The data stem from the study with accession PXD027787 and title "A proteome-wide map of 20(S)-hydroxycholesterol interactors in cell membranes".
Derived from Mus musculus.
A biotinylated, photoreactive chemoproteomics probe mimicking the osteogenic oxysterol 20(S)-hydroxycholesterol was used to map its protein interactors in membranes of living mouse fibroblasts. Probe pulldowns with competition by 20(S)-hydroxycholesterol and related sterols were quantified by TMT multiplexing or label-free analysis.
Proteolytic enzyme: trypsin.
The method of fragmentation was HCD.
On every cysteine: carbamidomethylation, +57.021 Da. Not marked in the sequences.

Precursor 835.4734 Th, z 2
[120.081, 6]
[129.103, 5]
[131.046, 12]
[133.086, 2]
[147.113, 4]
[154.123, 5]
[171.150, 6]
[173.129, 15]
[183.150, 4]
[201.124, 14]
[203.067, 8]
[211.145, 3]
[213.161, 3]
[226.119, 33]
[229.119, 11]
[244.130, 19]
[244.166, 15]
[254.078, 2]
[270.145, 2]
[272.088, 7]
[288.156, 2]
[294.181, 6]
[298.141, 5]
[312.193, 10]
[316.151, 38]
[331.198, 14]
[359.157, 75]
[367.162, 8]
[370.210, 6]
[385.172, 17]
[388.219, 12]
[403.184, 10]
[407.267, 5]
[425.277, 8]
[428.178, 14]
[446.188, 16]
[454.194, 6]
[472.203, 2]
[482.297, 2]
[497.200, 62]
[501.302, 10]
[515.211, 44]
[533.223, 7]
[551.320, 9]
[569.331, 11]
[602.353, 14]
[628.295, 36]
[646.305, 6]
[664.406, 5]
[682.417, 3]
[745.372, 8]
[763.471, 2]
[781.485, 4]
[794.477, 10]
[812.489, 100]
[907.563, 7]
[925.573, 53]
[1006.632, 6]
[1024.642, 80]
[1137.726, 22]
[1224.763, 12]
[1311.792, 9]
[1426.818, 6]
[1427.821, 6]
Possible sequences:
1) [Carbamyl]-SIDSSIVLPLTLGSPK (0.90)
Mods: carbamylation on the N-terminus
Chemical formula: C74H128N18O25
Calculated mass: 1668.9298 Da
Bond coverage: 14 of 15
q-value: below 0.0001
Precursor neutral mass: 1668.932 Da
Order not fixed by the main ion series: P9-L10
Fragment ions: {"147.113": "y_1", "244.166": "y_2", "331.198": "y_3", "388.219": "y_4", "501.302": "y_5", "602.353": "y_6", "812.489": "y_8", "925.573": "y_9", "1024.642": "y_10", "1137.726": "y_11", "1224.763": "y_12", "1311.792": "y_13", "1426.818": "y_14", "131.046": "b_1", "244.130": "b_2", "359.157": "b_3", "446.188": "b_4", "533.223": "b_5", "646.305": "b_6", "745.372": "b_7", "129.103": "y_1-H2O", "370.210": "y_4-H2O", "794.477": "y_8-H2O", "907.563": "y_9-H2O", "1006.632": "y_10-H2O", "226.119": "b_2-H2O", "428.178": "b_4-H2O", "515.211": "b_5-H2O", "628.295": "b_6-H2O", "173.129": "int(SI-CO)", "183.150": "int(LP-CO)", "201.124": "int(SI)", "203.067": "int(DS)", "211.145": "int(LP)", "213.161": "int(IV)", "229.119": "int(ID)", "270.145": "int(SSI-H2O)", "288.156": "int(SSI)", "294.181": "int(PLT-H2O)", "298.141": "int(IDS-H2O)", "312.193": "int(PLT)", "316.151": "int(IDS)", "403.184": "int(IDSS)", "425.277": "int(LPLT)", "482.297": "int(PLTLG)", "569.331": "int(PLTLGS)", "1427.821": "y_14 M+1"}